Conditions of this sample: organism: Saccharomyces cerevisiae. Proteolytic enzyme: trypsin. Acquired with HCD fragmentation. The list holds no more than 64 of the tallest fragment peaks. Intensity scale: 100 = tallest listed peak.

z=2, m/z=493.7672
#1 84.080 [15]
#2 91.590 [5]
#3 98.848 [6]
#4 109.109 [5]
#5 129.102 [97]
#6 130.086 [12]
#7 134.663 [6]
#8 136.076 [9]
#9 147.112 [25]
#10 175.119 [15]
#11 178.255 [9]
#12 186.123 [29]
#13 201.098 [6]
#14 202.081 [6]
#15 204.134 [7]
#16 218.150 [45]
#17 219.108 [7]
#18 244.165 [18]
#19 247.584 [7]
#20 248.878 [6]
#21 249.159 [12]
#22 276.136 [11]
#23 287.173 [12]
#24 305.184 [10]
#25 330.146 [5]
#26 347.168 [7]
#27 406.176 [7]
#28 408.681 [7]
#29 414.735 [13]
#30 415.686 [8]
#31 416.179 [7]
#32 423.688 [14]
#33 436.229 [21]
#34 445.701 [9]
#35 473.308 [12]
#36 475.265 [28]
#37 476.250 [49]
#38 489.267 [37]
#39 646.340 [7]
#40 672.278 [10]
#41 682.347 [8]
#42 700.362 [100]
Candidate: TGKPNPSTGK - 99%
Modifications: none
Formula: C41H71N13O15
Theoretical neutral mass: 985.5193 Da
Precursor mass error: +0.6 ppm
Share of listed intensity explained: 50%
Bonds covered: 6 of 9
Neutral mass: 985.520 Da
Termini: one end was not made by the enzyme
Order taken from the database: T1-G2, P4-N5, P6-S7
Peak assignments:
700.36 → y7+
129.10 → y1-H2O+
489.27 → y5+
186.12 → y2-H2O+
147.11 → y1+
84.08 → Imm-K-NH3
414.74 → y8++
130.09 → y1-NH3+
287.17 → b3+
305.18 → y3+
682.35 → b7+
204.13 → y2+